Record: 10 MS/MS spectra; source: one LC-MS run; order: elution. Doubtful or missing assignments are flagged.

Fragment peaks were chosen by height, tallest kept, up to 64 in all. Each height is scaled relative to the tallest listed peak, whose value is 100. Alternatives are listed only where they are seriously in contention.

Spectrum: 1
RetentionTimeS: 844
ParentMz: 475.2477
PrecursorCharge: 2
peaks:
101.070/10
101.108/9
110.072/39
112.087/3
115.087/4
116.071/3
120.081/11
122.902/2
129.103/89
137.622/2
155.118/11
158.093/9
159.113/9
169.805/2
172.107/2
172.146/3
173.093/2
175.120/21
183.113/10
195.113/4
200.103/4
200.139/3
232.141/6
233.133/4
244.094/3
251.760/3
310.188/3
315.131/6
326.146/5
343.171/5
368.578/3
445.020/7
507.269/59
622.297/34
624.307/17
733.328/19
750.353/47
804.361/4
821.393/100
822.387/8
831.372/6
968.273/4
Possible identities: not identified
Precursor neutral mass: 948.481 Da

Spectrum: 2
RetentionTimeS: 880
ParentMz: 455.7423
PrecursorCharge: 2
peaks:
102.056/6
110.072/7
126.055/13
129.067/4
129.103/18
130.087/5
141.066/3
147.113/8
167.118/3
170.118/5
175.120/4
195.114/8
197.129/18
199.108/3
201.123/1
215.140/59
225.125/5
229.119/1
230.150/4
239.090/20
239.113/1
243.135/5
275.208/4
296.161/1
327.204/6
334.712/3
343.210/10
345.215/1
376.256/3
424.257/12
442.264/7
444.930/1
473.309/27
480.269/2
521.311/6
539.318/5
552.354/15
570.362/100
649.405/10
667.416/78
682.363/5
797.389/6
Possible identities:
#1 IDTTHPAR 0.70
Precursor neutral mass: 909.470 Da
Interpreted peaks: 110.072 is immonium H, 175.120 is y(1), 201.123 is a(2), 229.119 is b(2), 343.210 is y(3), 480.269 is y(4), 682.363 is y(6), 797.389 is y(7)

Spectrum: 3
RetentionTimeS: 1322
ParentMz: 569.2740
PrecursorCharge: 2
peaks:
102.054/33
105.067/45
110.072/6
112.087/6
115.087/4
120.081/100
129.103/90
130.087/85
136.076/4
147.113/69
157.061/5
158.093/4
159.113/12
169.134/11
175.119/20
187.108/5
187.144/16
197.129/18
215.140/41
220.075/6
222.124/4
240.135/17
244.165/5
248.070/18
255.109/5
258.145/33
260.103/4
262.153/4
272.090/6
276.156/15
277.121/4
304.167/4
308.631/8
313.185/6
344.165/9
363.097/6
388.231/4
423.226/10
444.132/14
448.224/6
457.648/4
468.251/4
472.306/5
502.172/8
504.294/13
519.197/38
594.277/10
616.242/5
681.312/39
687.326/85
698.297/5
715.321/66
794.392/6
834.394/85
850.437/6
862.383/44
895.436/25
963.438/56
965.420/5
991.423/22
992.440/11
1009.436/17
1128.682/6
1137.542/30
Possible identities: none found
Precursor neutral mass: 1136.533 Da

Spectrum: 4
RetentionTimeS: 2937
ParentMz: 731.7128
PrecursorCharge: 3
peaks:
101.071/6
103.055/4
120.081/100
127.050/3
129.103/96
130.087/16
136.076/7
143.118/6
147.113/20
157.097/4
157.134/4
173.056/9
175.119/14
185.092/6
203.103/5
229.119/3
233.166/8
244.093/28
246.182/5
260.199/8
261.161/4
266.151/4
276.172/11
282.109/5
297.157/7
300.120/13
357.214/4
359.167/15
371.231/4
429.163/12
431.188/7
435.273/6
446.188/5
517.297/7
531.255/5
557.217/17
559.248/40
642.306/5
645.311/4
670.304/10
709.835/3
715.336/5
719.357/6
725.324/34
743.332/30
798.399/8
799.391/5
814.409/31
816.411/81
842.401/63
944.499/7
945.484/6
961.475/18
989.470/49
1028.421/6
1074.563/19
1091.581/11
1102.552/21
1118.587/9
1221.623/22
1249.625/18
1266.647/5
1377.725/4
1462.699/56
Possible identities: no confident match
Precursor neutral mass: 2192.117 Da

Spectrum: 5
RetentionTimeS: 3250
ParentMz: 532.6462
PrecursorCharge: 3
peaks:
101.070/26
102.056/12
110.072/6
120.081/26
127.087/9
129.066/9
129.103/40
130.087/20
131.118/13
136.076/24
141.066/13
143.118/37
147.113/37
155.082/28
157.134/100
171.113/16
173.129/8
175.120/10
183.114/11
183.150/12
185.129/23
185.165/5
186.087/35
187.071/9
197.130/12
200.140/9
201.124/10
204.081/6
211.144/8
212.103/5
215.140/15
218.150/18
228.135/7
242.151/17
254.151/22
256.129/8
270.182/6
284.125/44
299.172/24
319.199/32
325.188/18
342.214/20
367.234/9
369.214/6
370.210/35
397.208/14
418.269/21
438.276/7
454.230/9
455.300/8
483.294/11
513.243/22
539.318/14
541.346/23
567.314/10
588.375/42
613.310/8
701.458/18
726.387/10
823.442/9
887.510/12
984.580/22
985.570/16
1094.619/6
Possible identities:
#1 ALGGALQPGEIGIVTAK at M+1 0.90
Precursor neutral mass: 1594.917 Da (M+1 peak)
Interpreted peaks: 101.070 is immonium Q, 102.056 is immonium E, 129.103 is y(1)-H2O, 130.087 is y(1)-NH3, 147.113 is y(1), 157.134 is a(2), 185.129 is b(2), 186.087 is GGA internal, 200.140 is y(2)-H2O, 201.124 is y(2)-NH3, 218.150 is y(2), 228.135 is LGG internal, 242.151 is b(3), 270.182 is GIV internal, 284.125 is PGE internal, 299.172 is b(4), 319.199 is y(3), 342.214 is a(5), 370.210 is b(5), 397.208 is PGEI internal, 418.269 is y(4), 454.230 is PGEIG internal, 455.300 is a(6), 483.294 is b(6), 567.314 is PGEIGI internal, 588.375 is y(6), 701.458 is y(7), 984.580 is y(10), 1094.619 is y(11)-H2O

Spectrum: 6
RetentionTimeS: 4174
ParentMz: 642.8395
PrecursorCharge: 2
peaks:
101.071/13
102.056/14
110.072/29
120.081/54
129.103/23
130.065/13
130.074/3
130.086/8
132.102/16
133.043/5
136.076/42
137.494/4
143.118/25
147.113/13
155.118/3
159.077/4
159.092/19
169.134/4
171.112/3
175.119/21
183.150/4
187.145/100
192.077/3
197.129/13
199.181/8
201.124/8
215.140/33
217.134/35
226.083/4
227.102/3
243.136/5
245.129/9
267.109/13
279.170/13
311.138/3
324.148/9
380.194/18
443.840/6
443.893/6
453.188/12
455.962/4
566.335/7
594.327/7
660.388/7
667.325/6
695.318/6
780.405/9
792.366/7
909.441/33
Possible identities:
#1 TLIEHWEPFI 0.75
Precursor neutral mass: 1283.664 Da
Interpreted peaks: 102.056 is immonium E, 110.072 is immonium H, 120.081 is immonium F, 132.102 is y(1), 159.092 is immonium W, 187.145 is a(2), 197.129 is b(2)-H2O, 215.140 is b(2), 217.134 is PF-CO internal, 227.102 is EP internal, 243.136 is IE internal, 245.129 is PF internal, 267.109 is EH internal, 279.170 is y(2), 324.148 is HW internal, 380.194 is IEH internal, 453.188 is EHW internal, 566.335 is a(5), 594.327 is b(5), 780.405 is b(6), 909.441 is b(7)

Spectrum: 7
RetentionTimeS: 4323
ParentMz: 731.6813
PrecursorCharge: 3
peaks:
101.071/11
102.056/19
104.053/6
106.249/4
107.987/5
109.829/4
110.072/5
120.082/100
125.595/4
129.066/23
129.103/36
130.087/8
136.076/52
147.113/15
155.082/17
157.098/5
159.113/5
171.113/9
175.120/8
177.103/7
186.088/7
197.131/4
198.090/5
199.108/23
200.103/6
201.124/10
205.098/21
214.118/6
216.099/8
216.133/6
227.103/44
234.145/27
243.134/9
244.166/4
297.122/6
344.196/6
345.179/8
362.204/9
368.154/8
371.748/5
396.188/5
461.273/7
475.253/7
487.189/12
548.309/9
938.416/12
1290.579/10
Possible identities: not identified
Precursor neutral mass: 2192.022 Da

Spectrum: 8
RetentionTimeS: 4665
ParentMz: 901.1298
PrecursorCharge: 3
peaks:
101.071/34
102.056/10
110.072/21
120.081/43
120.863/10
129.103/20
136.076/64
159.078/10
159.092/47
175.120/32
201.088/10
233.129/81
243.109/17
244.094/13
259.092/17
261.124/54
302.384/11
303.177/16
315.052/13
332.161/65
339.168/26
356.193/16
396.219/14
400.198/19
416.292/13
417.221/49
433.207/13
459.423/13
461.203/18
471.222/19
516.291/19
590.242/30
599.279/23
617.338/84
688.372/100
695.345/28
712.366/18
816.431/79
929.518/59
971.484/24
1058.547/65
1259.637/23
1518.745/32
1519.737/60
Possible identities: no reliable match
Precursor neutral mass: 2700.368 Da

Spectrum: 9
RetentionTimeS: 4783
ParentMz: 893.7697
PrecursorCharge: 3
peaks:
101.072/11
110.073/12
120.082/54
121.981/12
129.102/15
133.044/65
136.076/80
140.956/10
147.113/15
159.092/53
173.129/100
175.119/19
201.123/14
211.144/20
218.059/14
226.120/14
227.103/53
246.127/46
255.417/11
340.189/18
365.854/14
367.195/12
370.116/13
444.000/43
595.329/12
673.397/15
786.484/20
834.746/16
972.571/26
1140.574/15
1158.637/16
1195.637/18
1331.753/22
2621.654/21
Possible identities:
#1 SIC(+57.02)GC(+57.02)TEVWNAATAADSVIQEIKR 0.90
Precursor neutral mass: 2678.287 Da
Interpreted peaks: 101.072 is immonium Q, 133.044 is immonium C(cam), 159.092 is immonium W, 173.129 is a(2), 175.119 is y(1), 201.123 is b(2), 673.397 is y(5), 786.484 is y(6), 972.571 is y(8), 1158.637 is y(10)

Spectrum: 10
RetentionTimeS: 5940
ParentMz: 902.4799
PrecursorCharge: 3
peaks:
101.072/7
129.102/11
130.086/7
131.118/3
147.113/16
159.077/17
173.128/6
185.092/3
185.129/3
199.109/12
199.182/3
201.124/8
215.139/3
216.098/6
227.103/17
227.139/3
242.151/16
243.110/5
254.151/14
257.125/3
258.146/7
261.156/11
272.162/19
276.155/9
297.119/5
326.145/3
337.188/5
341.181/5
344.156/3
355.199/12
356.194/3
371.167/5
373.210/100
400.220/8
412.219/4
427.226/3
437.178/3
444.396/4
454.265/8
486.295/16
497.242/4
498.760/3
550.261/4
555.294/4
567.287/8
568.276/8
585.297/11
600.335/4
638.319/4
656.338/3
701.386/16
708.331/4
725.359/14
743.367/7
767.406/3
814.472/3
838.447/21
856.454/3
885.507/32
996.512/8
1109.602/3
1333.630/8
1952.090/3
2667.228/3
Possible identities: no peptide assigned
Precursor neutral mass: 2704.418 Da

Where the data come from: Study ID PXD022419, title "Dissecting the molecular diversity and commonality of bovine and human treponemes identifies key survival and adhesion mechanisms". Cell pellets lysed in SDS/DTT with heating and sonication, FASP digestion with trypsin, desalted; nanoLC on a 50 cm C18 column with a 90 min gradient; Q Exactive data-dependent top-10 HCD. Recorded for this sample: material: cell pellet. Proteins were digested with trypsin. Source instrument: Q Exactive.